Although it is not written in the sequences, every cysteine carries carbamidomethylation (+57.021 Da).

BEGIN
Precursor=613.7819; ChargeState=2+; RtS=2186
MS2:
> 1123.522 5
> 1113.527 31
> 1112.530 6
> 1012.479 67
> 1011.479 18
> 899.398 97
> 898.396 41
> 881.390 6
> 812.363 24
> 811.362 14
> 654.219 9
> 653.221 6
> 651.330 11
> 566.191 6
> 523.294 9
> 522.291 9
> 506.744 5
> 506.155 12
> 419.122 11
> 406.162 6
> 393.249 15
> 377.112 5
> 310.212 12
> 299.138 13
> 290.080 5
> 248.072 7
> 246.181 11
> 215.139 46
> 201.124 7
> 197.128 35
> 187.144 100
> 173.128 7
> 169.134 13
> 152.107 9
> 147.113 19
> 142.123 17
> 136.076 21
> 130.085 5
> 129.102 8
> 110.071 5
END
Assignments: [(147.11, "y1 +K"), (129.10, "y1-18"), (130.09, "y1-17"), (299.14, "a2"), (136.08, "Y immonium")]
Proposed sequence: YYTYMIMNK - 60%; alternatively something else - 40%
Looks chimeric with: LTLSCEEFVK/2 at m/z 613.31, with b2 215.14, y2 246.18, y3 393.25, y4 522.29, y6 811.36, y7 898.40, y8 1011.48, y9 1112.53

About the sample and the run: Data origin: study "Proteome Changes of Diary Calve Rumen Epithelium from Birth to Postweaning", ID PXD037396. Source species: Bos taurus. Digested with trypsin. Measured on Q Exactive HF (HCD).